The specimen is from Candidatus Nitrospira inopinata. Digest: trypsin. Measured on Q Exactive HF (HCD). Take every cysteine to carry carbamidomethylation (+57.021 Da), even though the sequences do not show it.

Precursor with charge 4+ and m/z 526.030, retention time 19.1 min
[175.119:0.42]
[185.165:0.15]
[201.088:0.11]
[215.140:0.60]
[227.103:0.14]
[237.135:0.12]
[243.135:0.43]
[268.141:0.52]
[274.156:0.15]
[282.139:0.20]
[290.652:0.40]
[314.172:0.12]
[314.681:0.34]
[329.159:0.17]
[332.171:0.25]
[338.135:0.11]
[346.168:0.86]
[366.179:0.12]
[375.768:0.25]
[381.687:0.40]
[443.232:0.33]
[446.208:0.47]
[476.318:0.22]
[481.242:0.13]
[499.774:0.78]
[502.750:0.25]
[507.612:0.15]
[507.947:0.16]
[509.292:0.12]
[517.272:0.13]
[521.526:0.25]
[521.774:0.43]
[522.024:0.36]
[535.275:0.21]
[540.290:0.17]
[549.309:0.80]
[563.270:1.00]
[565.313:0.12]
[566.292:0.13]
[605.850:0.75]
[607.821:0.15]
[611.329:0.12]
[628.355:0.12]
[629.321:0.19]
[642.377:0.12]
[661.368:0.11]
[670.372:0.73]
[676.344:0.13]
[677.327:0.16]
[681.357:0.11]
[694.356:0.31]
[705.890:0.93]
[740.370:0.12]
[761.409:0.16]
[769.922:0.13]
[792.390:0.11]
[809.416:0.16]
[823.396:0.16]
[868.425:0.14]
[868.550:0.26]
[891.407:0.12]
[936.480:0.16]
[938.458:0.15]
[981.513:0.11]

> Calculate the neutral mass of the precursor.
Result 2100.091 Da; calc: (m/z − 1.00728) × 4.

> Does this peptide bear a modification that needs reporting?
No modifications to list.

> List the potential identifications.
DGRPHQAELVIQEAPRER
ID confidence: 99%
Competing matches: nothing close

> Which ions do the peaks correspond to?
563.27 [b5], 705.89 [y12(2+)], 346.17 [b6(2+)], 549.31 [y9(2+)], 499.77 [y8(2+)], 605.85 [y10(2+)], 670.37 [y11(2+)], 215.14 [internal EL-CO], 446.21 [b8(2+)], 521.77 [precursor-NH3(4+)], 243.14 [internal EL], 175.12 [y1], 381.69 [b7(2+)], 522.02 [precursor-NH3(4+) M+1], 314.68 [y5(2+)], 443.23 [y7(2+)], 502.75 [b9(2+)], 521.53 [precursor-H2O(4+)], 535.28 [a5], 282.14 [b5(2+)], 540.29 [y4-NH3], 329.16 [b3], 761.41 [y13-NH3(2+)], 868.43 [y7-NH3], 769.92 [y13(2+)], 676.34 [internal PHQAEL], 314.17 [internal AEL], 740.37 [y6-NH3], 891.41 [b8], 628.36 [y5], 611.33 [y5-NH3], 661.37 [y11-H2O(2+)], 981.51 [y8-NH3], 201.09 [internal AE]